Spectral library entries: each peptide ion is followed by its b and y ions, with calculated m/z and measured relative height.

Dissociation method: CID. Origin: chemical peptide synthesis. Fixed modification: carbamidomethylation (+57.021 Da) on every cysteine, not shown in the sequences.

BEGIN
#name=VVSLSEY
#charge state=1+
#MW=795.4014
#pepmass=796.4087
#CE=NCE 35
peak_mz	norm. int.	Ion
286.176	0.23	b3
311.124	0.03	y2
398.156	0.10	y3
399.260	0.40	b4
486.292	0.34	b5
511.240	0.39	y4
598.272	0.06	y5
615.335	1.00	b6
697.340	0.03	y6
END

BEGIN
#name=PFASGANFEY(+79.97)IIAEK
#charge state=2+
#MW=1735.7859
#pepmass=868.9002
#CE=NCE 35
peak_mz	norm. int.	Ion
245.128	0.05	b2
276.155	0.07	y2
316.166	0.23	b3
347.193	0.38	y3
403.198	0.13	b4
460.277	0.32	y4
473.220	0.04	y7²⁺
531.256	0.29	b6
546.754	0.03	y8²⁺
573.361	0.21	y5
603.776	0.09	y9²⁺
639.294	0.06	y10²⁺
645.299	0.27	b7
667.805	0.04	y11²⁺
711.321	0.16	y12²⁺
746.840	0.46	y13²⁺
792.367	0.16	b8
816.390	0.49	y6
820.374	0.32	y14²⁺
921.410	0.17	b9
945.433	0.48	y7
1092.501	0.94	y8
1164.440	0.27	b10
1206.544	1.00	y9
1277.581	0.78	y10
1334.603	0.68	y11
1390.608	0.45	b12
1421.635	0.97	y12
1461.645	0.22	b13
1492.672	0.53	y13
1590.688	0.15	b14
1639.740	0.03	y14
END

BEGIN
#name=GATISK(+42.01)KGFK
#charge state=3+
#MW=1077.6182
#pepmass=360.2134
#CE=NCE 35
peak_mz	norm. int.	Ion
129.066	0.11	b2
147.113	0.02	y1
230.114	0.03	b3
240.152	0.04	y4²⁺
325.205	0.10	y5²⁺
343.198	0.14	b4
351.203	0.08	y3
368.721	0.36	y6²⁺
425.263	0.20	y7²⁺
430.230	0.01	b5
466.764	0.08	b9²⁺
475.787	1.00	y8²⁺
479.298	0.01	y4
511.306	0.01	y9²⁺
END

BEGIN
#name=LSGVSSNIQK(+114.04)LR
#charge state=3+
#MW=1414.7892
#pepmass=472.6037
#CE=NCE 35
peak_mz	norm. int.	Ion
175.119	0.04	y1
201.123	0.17	b2
258.145	0.02	b3
288.203	0.08	y2
329.703	0.11	y4²⁺
357.213	0.08	b4
386.245	0.08	y5²⁺
443.267	0.04	y6²⁺
444.245	0.06	b5
486.783	0.08	y7²⁺
530.341	0.62	y3
531.277	0.06	b6
564.804	0.03	b10²⁺
579.833	0.10	y9²⁺
608.344	1.00	y10²⁺
621.346	0.02	b11²⁺
645.320	0.08	b7
651.860	0.51	y11²⁺
658.399	0.19	y4
758.404	0.02	b8
771.484	0.02	y5
886.463	0.01	b9
END

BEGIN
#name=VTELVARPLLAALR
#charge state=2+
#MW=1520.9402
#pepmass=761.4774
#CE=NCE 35
peak_mz	norm. int.	Ion
288.203	0.02	y2
330.166	0.06	b3
359.240	0.09	y3
385.232	0.01	b7²⁺
430.277	0.06	y4
443.250	0.12	b4
455.303	0.11	y8²⁺
490.822	0.03	y9²⁺
540.356	0.05	y10²⁺
542.318	0.04	b5
543.361	0.07	y5
546.842	0.03	b10²⁺
582.361	0.05	b11²⁺
596.898	1.00	y11²⁺
613.356	0.08	b6
617.880	0.01	b12²⁺
656.445	0.05	y6
661.419	0.13	y12²⁺
674.422	0.05	b13²⁺
711.943	0.05	y13²⁺
753.498	0.80	y7
769.457	0.15	b7
866.509	0.01	b8
909.599	0.02	y8
979.594	0.08	b9
980.636	0.05	y9
1079.705	0.01	y10
1092.678	0.12	b10
1163.715	0.17	b11
1234.752	0.23	b12
1347.836	0.40	b13
END

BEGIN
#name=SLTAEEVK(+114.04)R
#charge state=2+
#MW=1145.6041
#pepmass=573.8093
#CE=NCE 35
peak_mz	norm. int.	Ion
175.119	0.10	y1
201.123	0.10	b2
302.171	0.13	b3
373.208	0.06	b4
387.709	0.07	y5²⁺
417.257	0.24	y2
423.227	0.06	y6²⁺
473.751	1.00	y7²⁺
486.753	0.04	b8²⁺
502.251	0.09	b5
516.325	0.79	y3
530.293	0.11	y8²⁺
631.293	0.12	b6
645.368	0.36	y4
730.362	0.09	b7
774.410	0.40	y5
845.448	0.31	y6
946.495	0.29	y7
972.500	0.12	b8
END

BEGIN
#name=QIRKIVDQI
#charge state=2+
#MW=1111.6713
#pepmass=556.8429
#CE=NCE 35
peak_mz	norm. int.	Ion
242.150	0.47	b2
260.160	0.34	y2
320.219	0.03	b5²⁺
358.221	0.10	y6²⁺
369.753	0.04	b6²⁺
375.187	0.13	y3
398.251	0.21	b3
427.266	0.68	b7²⁺
436.272	0.13	y7²⁺
474.256	0.76	y4
491.296	1.00	b8²⁺
492.814	0.22	y8²⁺
526.346	0.15	b4
587.340	0.03	y5
639.430	0.26	b5
715.435	0.06	y6
738.498	0.49	b6
853.525	0.88	b7
871.536	0.06	y7
981.584	0.01	b8
END

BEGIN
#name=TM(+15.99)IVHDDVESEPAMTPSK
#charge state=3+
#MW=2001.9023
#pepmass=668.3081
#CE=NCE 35
peak_mz	norm. int.	Ion
331.198	0.07	y3
357.168	0.02	b6²⁺
366.191	0.43	y7²⁺
432.245	0.12	y4
464.216	0.03	b8²⁺
474.229	0.04	y9²⁺
528.737	0.21	b9²⁺
538.750	0.02	y10²⁺
563.286	0.18	y5
572.253	0.13	b10²⁺
588.284	0.01	y11²⁺
634.323	0.05	y6
636.774	0.68	b11²⁺
645.798	0.01	y12²⁺
685.301	0.02	b12²⁺
713.329	0.04	b6
720.819	0.05	b13²⁺
731.376	1.00	y7
786.339	0.12	b14²⁺
828.356	0.05	b7
836.863	0.13	b15²⁺
860.418	0.09	y8
877.917	0.02	y16²⁺
927.424	0.07	b8
928.906	0.04	b17²⁺
947.450	0.08	y9
1056.467	0.09	b9
1076.493	0.02	y10
1143.499	0.02	b10
1272.541	0.15	b11
END

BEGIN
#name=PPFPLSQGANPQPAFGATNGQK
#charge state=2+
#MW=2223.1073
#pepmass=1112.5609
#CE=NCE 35
peak_mz	norm. int.	Ion
342.181	0.03	b3
439.234	0.03	b4
446.236	0.04	y4
547.283	0.08	y5
552.318	0.11	b5
559.783	0.01	y11²⁺
608.309	0.02	y12²⁺
618.321	0.05	y6
639.350	0.05	b6
675.342	0.17	y7
700.849	0.02	y14²⁺
729.360	0.04	y15²⁺
767.409	0.08	b7
793.390	0.02	y16²⁺
822.410	0.22	y8
824.430	0.05	b8
836.906	0.05	y17²⁺
893.448	0.15	y9
895.467	0.16	b9
941.974	0.11	y19²⁺
990.500	1.00	y10
1009.510	0.66	b10
1015.508	0.17	y20²⁺
1064.035	0.05	y21²⁺
1106.563	0.01	b11
1118.559	0.01	y11
1215.612	0.64	y12
1234.621	0.47	b12
1329.655	0.22	y13
1331.674	0.04	b13
1400.692	0.06	y14
1402.711	0.14	b14
1457.713	0.19	y15
1549.780	0.20	b15
1585.772	0.03	y16
1606.801	0.04	b16
1672.804	0.06	y17
1677.838	0.08	b17
1778.886	0.04	b18
1882.941	0.13	y19
1892.929	0.09	b19
1949.950	0.04	b20
END